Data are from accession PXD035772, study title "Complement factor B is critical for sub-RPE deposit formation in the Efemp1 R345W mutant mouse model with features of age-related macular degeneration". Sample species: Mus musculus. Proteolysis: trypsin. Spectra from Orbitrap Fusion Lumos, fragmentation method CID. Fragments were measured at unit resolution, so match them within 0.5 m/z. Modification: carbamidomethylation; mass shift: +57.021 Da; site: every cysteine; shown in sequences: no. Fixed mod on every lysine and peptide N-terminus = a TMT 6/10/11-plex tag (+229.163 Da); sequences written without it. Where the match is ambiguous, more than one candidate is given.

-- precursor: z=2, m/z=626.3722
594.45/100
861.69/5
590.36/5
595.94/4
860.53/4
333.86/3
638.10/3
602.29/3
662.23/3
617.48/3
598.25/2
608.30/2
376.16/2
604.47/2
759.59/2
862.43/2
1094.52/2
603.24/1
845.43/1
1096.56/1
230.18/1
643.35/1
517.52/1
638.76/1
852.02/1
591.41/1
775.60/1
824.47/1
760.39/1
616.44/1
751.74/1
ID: LGM[+15.9949]DLTK
Conf.: 50%
Other contenders: METALTK [40%]
The evidence is split between these peptides.
Measured neutral mass: 1250.730 Da
Labelled peaks (best match): y3 590.36 | y3 isotope 591.41 | p-18^2 617.48 | b4 662.23